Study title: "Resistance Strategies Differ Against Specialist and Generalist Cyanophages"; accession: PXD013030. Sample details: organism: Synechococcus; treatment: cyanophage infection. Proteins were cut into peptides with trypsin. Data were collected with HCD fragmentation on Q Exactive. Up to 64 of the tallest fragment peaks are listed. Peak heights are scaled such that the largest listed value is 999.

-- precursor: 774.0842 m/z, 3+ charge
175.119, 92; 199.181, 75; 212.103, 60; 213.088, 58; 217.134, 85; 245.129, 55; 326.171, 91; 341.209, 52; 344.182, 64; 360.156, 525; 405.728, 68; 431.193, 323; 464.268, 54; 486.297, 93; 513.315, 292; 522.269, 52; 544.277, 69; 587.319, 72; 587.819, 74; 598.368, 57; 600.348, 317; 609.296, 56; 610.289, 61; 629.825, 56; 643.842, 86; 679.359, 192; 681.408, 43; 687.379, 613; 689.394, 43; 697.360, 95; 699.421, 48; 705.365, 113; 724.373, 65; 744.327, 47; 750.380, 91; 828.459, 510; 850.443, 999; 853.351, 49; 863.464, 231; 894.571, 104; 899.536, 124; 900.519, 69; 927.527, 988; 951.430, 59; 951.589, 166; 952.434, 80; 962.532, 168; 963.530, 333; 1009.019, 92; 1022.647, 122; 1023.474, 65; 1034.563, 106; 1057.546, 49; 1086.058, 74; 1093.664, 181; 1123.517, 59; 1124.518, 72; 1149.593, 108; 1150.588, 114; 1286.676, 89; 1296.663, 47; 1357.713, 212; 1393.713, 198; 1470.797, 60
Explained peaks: 175.119: y1; 513.315: y4; 600.348: y5; 687.379: y6; 850.443: y7; 963.530: y8; 1034.563: y9; 1149.593: y10; 1296.663: y11; 1393.713: y12; 697.360: y12^2+; 598.368: b6; 699.421: b7; 828.459: b8; 927.527: b9; 464.268: b9^2+; 1286.676: b12; 643.842: b12^2+; 1357.713: b13; 679.359: b13^2+; 1470.797: b14; 681.408: b7-H2O; 341.209: b7-H2O^2+; 405.728: b8-H2O^2+; 899.536: a9; 217.134: internal PF-CO; 245.129: internal PF; 326.171: internal EVP; 344.182: internal LTE; 360.156: internal PFD; 431.193: internal PFDA; 544.277: internal PFDAI; 1150.588: y10 isotope
Top candidate: RLGASLTEVPFDAIYSSPLQR
Match confidence: firm
Modified residues: none
Molecular formula: C104H166N28O32
Calculated mass: 2319.2223 Da
Precursor mass error: +3.6 ppm
Share of listed intensity explained: 73%
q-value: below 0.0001
Neutral mass: 2319.231 Da
Residues whose order the peaks leave open: R1-L6, P18-Q20